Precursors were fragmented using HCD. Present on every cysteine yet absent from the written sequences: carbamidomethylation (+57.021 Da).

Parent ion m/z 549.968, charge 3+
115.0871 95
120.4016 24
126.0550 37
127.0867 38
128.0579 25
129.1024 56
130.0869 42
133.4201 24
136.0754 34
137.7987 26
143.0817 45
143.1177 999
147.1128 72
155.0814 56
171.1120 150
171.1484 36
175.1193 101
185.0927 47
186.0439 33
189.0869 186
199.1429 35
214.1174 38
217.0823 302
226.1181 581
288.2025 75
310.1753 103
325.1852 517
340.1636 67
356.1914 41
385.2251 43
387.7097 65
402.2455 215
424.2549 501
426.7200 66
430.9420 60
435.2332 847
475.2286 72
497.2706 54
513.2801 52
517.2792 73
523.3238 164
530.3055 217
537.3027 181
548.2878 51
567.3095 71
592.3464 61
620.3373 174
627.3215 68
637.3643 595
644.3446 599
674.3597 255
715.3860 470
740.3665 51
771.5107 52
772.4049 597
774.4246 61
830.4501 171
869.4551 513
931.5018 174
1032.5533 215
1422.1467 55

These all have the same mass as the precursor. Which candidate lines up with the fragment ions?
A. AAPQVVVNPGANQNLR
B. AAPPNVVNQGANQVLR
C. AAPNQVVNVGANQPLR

A: AAPQVVVNPGANQNLR.

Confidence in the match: confident
Peaks accounted for:
- a2, 115.0871
- b2, 143.0817
- y1, 175.1193
- int PGA, 226.1181
- y2, 288.2025
- int PQV, 325.1852
- int NPGA, 340.1636
- int QNL, 356.1914
- y3-NH3, 385.2251
- y3, 402.2455
- int PQVV, 424.2549
- y8-NH3++, 426.7200
- y8++, 435.2332
- y4-NH3, 513.2801
- int PQVVV, 523.3238
- y4, 530.3055
- y5-NH3, 627.3215
- int PQVVVN, 637.3643
- y5, 644.3446
- y6, 715.3860
- y7, 772.4049
- y8, 869.4551